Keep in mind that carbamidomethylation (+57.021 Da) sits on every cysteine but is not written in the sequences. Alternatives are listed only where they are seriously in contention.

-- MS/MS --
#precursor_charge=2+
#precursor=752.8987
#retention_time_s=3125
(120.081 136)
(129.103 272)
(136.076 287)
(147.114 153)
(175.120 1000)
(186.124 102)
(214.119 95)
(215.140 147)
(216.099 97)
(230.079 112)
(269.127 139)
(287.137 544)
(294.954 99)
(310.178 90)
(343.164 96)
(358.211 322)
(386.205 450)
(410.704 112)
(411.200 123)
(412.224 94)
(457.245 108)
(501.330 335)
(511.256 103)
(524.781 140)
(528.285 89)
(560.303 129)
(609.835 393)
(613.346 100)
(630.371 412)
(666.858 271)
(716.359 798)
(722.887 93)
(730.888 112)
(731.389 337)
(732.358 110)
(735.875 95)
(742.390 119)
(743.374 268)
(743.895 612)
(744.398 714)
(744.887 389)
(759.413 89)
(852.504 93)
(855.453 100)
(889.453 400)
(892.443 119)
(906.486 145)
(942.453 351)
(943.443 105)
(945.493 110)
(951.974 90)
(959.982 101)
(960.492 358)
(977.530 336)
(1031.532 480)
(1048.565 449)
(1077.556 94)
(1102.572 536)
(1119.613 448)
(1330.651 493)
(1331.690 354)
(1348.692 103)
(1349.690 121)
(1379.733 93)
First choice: ATNVAAAFEEAVRR
Certainty: 99%
Chemical formula: C64H105N21O21 | Calculated monoisotopic mass: 1503.7794 Da | Mass error: +2.3 ppm | Matched intensity: 61% | Bond coverage: 10 of 13 | Protein match: Ras-related protein Rab-9A (RAB9A, P51151) | Organism: Homo sapiens | Residues the ladder does not order: A1-T2, A11-R13
Peak assignments:
  175.120 y(1)
  501.330 y(4)
  630.371 y(5)
  759.413 y(6)
  906.486 y(7)
  977.530 y(8)
  1048.565 y(9)
  524.781 y(9)++
  1119.613 y(10)
  560.303 y(10)++
  609.835 y(11)++
  666.858 y(12)++
  287.137 b(3)
  386.205 b(4)
  457.245 b(5)
  528.285 b(6)
  613.346 y(5)-NH3
  742.390 y(6)-NH3
  889.453 y(7)-NH3
  960.492 y(8)-NH3
  1031.532 y(9)-NH3
  1102.572 y(10)-NH3
  269.127 b(3)-H2O
  511.256 b(6)-NH3
  358.211 a(4)
  743.895 precursor-H2O++
  744.398 precursor-NH3++
  186.124 int NV-CO
  214.119 int NV
  216.099 int TN
  120.081 F immonium

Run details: organism=Homo sapiens. Which fragmentation method? HCD.